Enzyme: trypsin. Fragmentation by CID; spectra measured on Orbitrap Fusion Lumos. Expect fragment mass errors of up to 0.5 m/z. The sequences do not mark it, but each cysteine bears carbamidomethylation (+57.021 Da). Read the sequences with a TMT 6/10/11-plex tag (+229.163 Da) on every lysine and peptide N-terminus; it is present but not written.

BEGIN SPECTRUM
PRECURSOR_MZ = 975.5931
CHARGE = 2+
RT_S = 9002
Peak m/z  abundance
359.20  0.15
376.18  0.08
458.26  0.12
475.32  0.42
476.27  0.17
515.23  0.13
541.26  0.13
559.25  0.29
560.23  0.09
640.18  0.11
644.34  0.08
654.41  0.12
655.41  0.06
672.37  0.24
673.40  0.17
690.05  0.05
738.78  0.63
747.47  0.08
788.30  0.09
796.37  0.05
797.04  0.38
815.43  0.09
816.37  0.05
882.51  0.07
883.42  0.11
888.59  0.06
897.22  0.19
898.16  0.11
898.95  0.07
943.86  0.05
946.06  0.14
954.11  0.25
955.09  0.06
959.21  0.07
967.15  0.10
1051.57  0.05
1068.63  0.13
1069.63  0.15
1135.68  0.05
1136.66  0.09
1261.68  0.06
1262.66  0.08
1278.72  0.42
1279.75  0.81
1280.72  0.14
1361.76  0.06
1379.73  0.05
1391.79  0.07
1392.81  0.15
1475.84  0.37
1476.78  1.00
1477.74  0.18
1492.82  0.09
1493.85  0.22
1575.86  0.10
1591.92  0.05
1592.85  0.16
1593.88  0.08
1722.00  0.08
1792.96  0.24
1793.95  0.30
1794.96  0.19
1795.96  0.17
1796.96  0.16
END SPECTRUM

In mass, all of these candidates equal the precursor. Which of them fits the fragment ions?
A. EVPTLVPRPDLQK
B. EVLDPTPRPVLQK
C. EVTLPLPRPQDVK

The answer is C. b and y ion matches: 7 for A, 9 for B and 19 for C.

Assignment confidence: high, 99%
Peak annotations: 359.20 [b1], 376.18 [y1], 458.26 [b2], 475.32 [y2], 476.27 [y2 iso1], 541.26 [b3-H2O], 559.25 [b3], 560.23 [b3 iso1], 640.18 [y9++], 644.34 [a4], 654.41 [b4-H2O], 672.37 [b4], 738.78 [b11++], 796.37 [y12++], 815.43 [y5], 816.37 [y5 iso1], 882.51 [b6], 1051.57 [y7-NH3], 1068.63 [y7], 1135.68 [b8], 1261.68 [y9-NH3], 1278.72 [y9], 1391.79 [y10], 1475.84 [b11], 1492.82 [y11], 1591.92 [y12]